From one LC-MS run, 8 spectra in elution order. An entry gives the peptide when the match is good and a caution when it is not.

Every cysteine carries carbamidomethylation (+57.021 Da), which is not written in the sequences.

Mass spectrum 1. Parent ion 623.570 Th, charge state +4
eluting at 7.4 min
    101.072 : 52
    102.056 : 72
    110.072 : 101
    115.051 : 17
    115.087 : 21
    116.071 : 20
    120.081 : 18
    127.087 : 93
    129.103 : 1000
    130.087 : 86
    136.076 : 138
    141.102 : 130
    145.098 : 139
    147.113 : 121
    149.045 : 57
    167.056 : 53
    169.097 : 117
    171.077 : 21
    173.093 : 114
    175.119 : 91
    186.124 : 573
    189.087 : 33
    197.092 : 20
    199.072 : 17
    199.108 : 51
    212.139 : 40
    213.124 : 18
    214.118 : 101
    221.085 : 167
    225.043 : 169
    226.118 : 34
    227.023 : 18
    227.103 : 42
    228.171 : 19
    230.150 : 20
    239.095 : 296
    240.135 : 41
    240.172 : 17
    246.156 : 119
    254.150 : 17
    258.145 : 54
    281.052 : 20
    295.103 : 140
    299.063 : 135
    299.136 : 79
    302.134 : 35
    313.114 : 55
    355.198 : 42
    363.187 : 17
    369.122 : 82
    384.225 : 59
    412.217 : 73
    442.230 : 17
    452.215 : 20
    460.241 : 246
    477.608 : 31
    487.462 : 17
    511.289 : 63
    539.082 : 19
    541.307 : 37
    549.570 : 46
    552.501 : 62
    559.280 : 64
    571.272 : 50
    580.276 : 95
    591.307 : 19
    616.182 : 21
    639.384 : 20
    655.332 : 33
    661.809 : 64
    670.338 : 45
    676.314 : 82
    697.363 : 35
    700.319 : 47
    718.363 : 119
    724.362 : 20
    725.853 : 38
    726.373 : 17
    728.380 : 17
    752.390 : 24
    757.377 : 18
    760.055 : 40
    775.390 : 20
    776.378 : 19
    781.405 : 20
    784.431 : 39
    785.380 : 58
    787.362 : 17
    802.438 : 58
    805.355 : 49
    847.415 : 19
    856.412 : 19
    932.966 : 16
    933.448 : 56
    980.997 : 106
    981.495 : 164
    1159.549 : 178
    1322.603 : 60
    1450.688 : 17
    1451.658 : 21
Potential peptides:
- NVSTKPSN[Deamidated]IVKYPEKESEPSEK, probability 95%
Protein's organism: Homo sapiens
Peak assignments: 147.113 -> y1, 363.187 -> y3, 460.241 -> y4, 676.314 -> y6, 805.355 -> y7, 933.448 -> y8, 1159.549 -> y10, 580.276 -> y10^2, 1322.603 -> y11, 661.809 -> y11^2, 1450.688 -> y12, 725.853 -> y12^2, 775.390 -> y13^2, 932.966 -> y16^2, 981.495 -> y17^2, 697.363 -> y18^3, 760.055 -> y20^3, 214.118 -> b2, 129.103 -> y1-18, 130.087 -> y1-17, 258.145 -> y2-18, 173.093 -> y3-18^2, 442.230 -> y4-18, 571.272 -> y5-18, 197.092 -> b2-17, 186.124 -> a2, 355.198 -> internal-PEK, 700.319 -> internal-PEKESE, 102.056 -> immonium E, 136.076 -> immonium Y

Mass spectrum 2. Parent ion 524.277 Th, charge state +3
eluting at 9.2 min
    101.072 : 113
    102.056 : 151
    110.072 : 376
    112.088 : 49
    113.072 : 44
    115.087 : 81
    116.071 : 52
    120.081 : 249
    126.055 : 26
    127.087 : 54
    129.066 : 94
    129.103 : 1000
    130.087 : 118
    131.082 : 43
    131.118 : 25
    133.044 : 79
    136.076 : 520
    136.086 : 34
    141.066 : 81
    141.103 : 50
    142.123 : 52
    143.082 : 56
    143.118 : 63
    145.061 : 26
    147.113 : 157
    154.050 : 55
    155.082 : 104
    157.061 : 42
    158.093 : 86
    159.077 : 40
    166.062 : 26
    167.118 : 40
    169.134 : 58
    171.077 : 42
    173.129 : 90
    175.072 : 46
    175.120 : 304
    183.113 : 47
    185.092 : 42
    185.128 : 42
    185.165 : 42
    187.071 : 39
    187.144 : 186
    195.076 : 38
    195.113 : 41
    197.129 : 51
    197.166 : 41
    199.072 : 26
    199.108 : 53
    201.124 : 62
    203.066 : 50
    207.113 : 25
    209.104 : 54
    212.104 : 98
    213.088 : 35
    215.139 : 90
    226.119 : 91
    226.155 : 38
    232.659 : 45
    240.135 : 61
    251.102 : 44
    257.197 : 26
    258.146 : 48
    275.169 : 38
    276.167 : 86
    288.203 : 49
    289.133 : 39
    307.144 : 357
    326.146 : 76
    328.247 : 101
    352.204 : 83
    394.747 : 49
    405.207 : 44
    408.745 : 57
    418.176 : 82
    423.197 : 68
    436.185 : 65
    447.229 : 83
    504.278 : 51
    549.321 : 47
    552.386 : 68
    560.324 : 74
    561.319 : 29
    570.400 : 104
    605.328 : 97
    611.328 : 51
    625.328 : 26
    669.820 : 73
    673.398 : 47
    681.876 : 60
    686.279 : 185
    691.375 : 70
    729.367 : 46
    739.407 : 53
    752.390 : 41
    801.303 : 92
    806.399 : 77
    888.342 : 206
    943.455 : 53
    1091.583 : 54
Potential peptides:
- KKVITISDYSECK, probability 99%
Protein's organism: Homo sapiens
Peak assignments: 147.113 -> y1, 307.144 -> y2, 436.185 -> y3, 686.279 -> y5, 801.303 -> y6, 888.342 -> y7, 257.197 -> b2, 129.103 -> b2^2, 570.400 -> b5, 130.087 -> y1-17, 289.133 -> y2-18, 418.176 -> y3-18, 552.386 -> b5-18, 102.056 -> immonium E, 133.044 -> immonium C(cam), 136.076 -> immonium Y

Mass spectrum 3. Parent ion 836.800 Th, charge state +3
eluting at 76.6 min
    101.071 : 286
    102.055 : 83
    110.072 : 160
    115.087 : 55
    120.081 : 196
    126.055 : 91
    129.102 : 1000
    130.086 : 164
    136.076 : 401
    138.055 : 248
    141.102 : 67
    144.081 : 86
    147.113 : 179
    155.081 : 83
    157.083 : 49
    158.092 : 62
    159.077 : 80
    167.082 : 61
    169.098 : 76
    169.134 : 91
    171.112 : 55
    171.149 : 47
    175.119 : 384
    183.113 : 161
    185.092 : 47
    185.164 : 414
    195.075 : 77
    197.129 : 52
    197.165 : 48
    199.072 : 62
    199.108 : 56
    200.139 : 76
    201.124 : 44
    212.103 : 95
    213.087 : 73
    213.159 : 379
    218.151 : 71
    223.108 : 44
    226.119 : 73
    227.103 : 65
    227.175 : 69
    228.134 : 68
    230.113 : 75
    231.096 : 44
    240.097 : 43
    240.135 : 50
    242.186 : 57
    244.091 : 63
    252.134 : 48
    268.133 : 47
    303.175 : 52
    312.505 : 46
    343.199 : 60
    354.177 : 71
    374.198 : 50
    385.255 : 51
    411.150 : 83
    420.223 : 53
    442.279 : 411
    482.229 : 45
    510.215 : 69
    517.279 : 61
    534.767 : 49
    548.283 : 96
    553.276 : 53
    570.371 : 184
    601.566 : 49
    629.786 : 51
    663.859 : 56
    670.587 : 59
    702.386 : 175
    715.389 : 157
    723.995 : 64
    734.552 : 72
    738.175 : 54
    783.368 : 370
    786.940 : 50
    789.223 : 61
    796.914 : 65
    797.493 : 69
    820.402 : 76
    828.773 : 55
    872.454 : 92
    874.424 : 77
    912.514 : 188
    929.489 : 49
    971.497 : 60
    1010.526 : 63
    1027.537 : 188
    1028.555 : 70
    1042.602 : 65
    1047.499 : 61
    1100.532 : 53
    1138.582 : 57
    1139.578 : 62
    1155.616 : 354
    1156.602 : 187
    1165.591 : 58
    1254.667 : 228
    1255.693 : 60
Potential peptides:
- VLLKQDNTTQLVQDDQVKGPLR, probability 90%
Protein's organism: Homo sapiens
Peak assignments: 175.119 -> y1, 385.255 -> y3, 442.279 -> y4, 570.371 -> y5, 797.493 -> y7, 1027.537 -> y9, 1155.616 -> y10, 1254.667 -> y11, 213.159 -> b2, 912.514 -> b8, 158.092 -> y1-17, 1010.526 -> y9-17, 1138.582 -> y10-17, 185.164 -> a2, 343.199 -> internal-TQL, 101.071 -> immonium Q, 1139.578 -> y10-17 M+1

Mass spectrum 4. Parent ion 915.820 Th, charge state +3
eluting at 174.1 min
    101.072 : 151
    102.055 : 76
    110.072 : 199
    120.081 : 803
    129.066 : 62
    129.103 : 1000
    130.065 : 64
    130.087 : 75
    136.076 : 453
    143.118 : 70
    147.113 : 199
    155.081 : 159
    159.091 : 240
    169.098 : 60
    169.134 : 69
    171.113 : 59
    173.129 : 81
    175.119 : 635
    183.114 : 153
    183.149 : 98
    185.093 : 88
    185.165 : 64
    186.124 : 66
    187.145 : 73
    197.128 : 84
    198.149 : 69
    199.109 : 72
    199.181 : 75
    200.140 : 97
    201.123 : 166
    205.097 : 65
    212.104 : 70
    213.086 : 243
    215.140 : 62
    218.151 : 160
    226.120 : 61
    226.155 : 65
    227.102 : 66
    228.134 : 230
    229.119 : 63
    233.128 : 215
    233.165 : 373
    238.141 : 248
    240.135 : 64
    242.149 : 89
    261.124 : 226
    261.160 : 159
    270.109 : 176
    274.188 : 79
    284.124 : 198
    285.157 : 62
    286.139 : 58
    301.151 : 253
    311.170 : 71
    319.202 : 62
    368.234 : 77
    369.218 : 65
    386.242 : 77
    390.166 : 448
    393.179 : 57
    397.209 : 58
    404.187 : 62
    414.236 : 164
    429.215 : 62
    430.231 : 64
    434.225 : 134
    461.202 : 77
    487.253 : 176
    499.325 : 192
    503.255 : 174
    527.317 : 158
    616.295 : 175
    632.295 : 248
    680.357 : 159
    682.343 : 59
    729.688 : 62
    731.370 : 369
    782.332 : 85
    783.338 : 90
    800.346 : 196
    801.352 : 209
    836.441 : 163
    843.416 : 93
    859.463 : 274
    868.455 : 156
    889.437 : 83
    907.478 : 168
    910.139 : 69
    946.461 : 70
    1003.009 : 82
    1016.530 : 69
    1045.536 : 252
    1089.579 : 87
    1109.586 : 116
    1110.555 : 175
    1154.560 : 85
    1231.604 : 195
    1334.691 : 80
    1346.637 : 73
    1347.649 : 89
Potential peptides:
- KGDILTLLNSTNKDWWKVEVNDR isolated at M+1, probability 75%
- KGDILTLLNSTN[Deamidated]KDWWKVEVNDR, probability 15%
Protein's organism: Homo sapiens
Peak assignments for the first candidate: 175.119 -> y1, 404.187 -> y3, 503.255 -> y4, 632.295 -> y5, 731.370 -> y6, 859.463 -> y7, 430.231 -> y7^2, 1045.536 -> y8, 1231.604 -> y9, 1346.637 -> y10, 1109.586 -> y18^2, 186.124 -> b2, 301.151 -> b3, 414.236 -> b4, 527.317 -> b5, 169.098 -> b2-17, 284.124 -> b3-17, 397.209 -> b4-17, 199.109 -> b4-17^2, 499.325 -> a5, 286.139 -> internal-GDI, 102.055 -> immonium E, 159.091 -> immonium W, 1347.649 -> y10 M+1

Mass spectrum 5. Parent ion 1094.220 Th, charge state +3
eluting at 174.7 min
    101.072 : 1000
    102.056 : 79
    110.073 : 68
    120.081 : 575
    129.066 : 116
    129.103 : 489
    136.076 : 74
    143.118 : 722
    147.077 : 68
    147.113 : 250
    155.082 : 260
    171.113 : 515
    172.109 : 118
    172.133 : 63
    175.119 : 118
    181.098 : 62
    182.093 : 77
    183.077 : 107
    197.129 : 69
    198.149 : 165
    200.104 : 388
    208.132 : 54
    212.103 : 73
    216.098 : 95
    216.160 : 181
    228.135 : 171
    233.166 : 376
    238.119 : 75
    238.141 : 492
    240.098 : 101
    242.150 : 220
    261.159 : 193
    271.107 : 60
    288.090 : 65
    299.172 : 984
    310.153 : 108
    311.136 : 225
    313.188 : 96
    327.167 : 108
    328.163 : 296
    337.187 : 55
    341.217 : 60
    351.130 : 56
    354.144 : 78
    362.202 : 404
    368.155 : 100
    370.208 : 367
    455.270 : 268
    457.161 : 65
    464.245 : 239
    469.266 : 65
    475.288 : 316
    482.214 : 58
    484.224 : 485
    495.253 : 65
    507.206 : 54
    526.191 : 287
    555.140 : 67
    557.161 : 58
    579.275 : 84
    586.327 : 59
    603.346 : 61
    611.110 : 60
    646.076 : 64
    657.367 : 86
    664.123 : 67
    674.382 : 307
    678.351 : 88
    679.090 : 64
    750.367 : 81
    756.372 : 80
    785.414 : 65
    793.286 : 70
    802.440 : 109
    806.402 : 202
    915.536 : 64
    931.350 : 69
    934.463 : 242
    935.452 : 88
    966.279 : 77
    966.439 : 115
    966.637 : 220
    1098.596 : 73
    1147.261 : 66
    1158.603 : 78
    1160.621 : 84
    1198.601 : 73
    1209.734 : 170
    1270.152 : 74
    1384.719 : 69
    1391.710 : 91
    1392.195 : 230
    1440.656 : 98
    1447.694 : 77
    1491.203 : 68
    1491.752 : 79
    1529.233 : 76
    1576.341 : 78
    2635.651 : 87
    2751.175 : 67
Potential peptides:
- AVQAQ[Deamidated]GGESQQEAQRLQAQLNELQAQLSQK, probability 45%
- AVQAQGGESQQ[Deamidated]EAQRLQAQLNELQAQLSQK, probability 20%
- AVQAQGGESQ[Deamidated]QEAQRLQAQLNELQAQLSQK, probability 15%
Peak assignments for the first candidate: 147.113 -> y1, 362.202 -> y3, 475.288 -> y4, 603.346 -> y5, 674.382 -> y6, 802.440 -> y7, 915.536 -> y8, 1158.603 -> y10, 1098.596 -> y19^2, 1270.152 -> y22^2, 1391.710 -> y25^2, 1491.752 -> y27^2, 171.113 -> b2, 299.172 -> b3, 370.208 -> b4, 129.103 -> y1-18, 586.327 -> y5-17, 657.367 -> y6-17, 785.414 -> y7-17, 143.118 -> a2, 313.188 -> internal-LQA, 328.163 -> internal-QAQ, 101.072 -> immonium Q, 102.056 -> immonium E

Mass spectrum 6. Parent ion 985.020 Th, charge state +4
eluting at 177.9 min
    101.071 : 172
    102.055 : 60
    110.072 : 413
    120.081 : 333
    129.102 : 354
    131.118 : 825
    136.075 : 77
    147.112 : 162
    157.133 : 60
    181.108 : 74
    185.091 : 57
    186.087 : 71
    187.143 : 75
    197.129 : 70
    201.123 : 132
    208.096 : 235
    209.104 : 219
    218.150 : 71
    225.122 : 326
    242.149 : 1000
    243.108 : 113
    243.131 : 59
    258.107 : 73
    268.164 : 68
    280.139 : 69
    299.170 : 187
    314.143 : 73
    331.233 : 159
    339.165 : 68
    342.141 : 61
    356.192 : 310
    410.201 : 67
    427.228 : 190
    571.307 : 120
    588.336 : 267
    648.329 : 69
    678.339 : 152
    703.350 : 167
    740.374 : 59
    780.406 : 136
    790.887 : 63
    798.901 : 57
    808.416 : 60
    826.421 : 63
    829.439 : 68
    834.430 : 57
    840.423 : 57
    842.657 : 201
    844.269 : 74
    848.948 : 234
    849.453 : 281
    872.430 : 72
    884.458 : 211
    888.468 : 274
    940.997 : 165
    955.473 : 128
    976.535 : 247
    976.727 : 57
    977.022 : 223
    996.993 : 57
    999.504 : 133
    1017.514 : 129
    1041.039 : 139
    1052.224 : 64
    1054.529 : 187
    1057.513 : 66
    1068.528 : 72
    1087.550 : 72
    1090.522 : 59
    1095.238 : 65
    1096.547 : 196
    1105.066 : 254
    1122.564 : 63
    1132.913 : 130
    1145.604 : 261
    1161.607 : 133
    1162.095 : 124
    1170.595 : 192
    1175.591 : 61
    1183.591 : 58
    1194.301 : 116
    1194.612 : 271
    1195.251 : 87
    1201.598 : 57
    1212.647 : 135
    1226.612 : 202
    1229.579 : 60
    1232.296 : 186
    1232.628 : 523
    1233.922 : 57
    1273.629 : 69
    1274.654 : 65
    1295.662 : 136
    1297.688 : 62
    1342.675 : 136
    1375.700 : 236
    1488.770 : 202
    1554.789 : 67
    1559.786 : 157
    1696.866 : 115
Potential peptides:
- LQNALNEQRVEFATLQEALAHALTEKEGKDQELAK isolated at M+1, probability 90%
Protein's organism: Homo sapiens
Peak assignments: 147.112 -> y1, 218.150 -> y2, 331.233 -> y3, 588.336 -> y5, 703.350 -> y6, 888.468 -> y8, 1017.514 -> y9, 1145.604 -> y10, 1274.654 -> y11, 1375.700 -> y12, 1488.770 -> y13, 1559.786 -> y14, 780.406 -> y14^2, 1696.866 -> y15, 848.948 -> y15^2, 884.458 -> y16^2, 940.997 -> y17^2, 976.535 -> y18^2, 1041.039 -> y19^2, 1105.066 -> y20^2, 1161.607 -> y21^2, 808.416 -> y22^3, 1132.913 -> y30^3, 1170.595 -> y31^3, 1194.301 -> y32^3, 1232.296 -> y33^3, 242.149 -> b2, 356.192 -> b3, 427.228 -> b4, 1295.662 -> b11, 648.329 -> b11^2, 129.102 -> y1-18, 201.123 -> y2-17, 571.307 -> y5-17, 999.504 -> y9-18, 840.423 -> y15-17^2, 1096.547 -> y20-17^2, 225.122 -> b2-17, 339.165 -> b3-17, 410.201 -> b4-17, 798.901 -> b14-18^2, 181.108 -> internal-AH-28, 186.087 -> internal-NA, 209.104 -> internal-AH, 243.108 -> internal-QN, 243.131 -> internal-EL, 258.107 -> internal-EQ, 280.139 -> internal-AHA, 299.170 -> internal-NAL, 314.143 -> internal-QNA, 101.071 -> immonium Q, 102.055 -> immonium E, 110.072 -> immonium H, 120.081 -> immonium F, 849.453 -> y15^2 M+1, 1232.628 -> y33^3 M+1

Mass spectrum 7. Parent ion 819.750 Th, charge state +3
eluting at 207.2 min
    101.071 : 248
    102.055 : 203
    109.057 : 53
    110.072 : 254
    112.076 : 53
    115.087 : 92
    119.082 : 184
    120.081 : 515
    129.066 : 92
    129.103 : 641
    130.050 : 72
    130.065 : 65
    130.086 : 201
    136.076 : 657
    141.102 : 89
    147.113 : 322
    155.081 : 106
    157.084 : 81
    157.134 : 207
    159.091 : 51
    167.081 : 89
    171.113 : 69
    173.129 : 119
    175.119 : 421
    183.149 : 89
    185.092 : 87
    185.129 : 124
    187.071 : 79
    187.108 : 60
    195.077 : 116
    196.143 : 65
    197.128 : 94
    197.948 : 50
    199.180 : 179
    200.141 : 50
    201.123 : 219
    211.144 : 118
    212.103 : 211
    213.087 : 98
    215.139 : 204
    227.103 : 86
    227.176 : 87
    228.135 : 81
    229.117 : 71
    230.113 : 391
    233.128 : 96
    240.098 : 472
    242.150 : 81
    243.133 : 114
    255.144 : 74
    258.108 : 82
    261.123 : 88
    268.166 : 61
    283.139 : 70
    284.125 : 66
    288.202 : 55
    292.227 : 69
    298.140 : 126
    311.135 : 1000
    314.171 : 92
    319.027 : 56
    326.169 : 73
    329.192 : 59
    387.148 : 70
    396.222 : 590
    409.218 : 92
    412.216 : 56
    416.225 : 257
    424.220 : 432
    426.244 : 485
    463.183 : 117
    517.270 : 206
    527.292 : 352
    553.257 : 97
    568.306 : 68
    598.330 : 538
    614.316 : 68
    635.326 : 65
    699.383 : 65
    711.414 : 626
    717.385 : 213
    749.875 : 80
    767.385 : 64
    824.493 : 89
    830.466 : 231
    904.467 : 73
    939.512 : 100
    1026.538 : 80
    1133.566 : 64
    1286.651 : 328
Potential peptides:
- QQAIELTQEEPYSDIIATPGPR isolated at M+1, probability 65%
- Q[Deamidated]QAIELTQEEPYSDIIATPGPR, probability 25%
Protein's organism: Homo sapiens
Peak assignments for the first candidate: 175.119 -> y1, 329.192 -> y3, 426.244 -> y4, 527.292 -> y5, 598.330 -> y6, 711.414 -> y7, 824.493 -> y8, 939.512 -> y9, 1026.538 -> y10, 1286.651 -> y12, 255.144 -> y2-17, 409.218 -> y4-17, 635.326 -> y12-17^2, 240.098 -> b2-17, 311.135 -> b3-17, 424.220 -> b4-17, 553.257 -> b5-17, 767.385 -> b7-17, 101.071 -> a1, 155.081 -> internal-PG, 157.134 -> internal-AI-28, 185.129 -> internal-AI, 197.128 -> internal-LT-18, 199.180 -> internal-II-28, 201.123 -> internal-DI-28, 212.103 -> internal-TQ-18, 215.139 -> internal-LT, 227.103 -> internal-EP, 227.176 -> internal-II, 229.117 -> internal-DI, 230.113 -> internal-TQ, 233.128 -> internal-PY-28, 243.133 -> internal-IE, 258.108 -> internal-QE, 261.123 -> internal-PY, 314.171 -> internal-AIE, 387.148 -> internal-QEE, 463.183 -> internal-PYSD, 102.055 -> immonium E, 136.076 -> immonium Y

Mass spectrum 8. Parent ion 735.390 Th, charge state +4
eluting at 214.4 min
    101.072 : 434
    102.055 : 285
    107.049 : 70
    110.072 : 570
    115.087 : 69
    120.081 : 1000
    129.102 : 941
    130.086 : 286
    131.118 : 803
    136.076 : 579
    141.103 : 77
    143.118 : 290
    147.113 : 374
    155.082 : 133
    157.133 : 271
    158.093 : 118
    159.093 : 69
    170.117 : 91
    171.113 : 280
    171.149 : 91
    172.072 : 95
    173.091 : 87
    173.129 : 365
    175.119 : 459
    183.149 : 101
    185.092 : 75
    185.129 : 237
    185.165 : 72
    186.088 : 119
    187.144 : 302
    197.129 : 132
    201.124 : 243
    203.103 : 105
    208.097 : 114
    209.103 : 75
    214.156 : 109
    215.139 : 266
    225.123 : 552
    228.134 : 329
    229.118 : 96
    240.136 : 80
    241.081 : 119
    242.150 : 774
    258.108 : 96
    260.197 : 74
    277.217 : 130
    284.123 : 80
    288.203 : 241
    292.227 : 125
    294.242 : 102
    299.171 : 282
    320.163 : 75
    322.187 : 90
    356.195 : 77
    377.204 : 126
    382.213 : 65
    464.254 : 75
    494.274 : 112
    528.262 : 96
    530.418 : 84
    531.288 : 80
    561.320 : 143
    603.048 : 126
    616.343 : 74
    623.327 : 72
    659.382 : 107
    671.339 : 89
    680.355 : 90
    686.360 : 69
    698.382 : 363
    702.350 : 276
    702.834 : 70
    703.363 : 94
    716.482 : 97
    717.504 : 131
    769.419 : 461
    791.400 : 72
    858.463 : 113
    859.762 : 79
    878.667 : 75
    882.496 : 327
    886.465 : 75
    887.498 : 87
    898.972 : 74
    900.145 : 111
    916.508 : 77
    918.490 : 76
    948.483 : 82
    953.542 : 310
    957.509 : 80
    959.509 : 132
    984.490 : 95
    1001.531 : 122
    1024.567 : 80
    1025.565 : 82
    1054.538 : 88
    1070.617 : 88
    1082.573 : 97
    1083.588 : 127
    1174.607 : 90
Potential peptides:
- LQNALNEQRVEFATLQEALAHALTEK isolated at M+1, probability 65%
- LQNALN[Deamidated]EQRVEFATLQEALAHALTEK, probability 15%
- LQNALNEQ[Deamidated]RVEFATLQEALAHALTEK, probability 5%
Protein's organism: Homo sapiens
Peak assignments for the first candidate: 147.113 -> y1, 377.204 -> y3, 561.320 -> y5, 698.382 -> y6, 769.419 -> y7, 882.496 -> y8, 953.542 -> y9, 1082.573 -> y10, 886.465 -> y16^2, 242.150 -> b2, 356.195 -> b3, 129.102 -> y1-18, 130.086 -> y1-17, 225.123 -> b2-17, 984.490 -> b17-17^2, 214.156 -> a2, 299.171 -> internal-NAL, 322.187 -> internal-LAH, 101.072 -> immonium Q, 102.055 -> immonium E, 110.072 -> immonium H, 120.081 -> immonium F

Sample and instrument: The sample was obtained from Homo sapiens. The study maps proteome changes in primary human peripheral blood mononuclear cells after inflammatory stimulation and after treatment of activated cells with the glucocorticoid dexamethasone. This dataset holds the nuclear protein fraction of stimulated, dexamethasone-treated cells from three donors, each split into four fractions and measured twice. Peptides were generated by digestion with trypsin. Fragmentation method: HCD.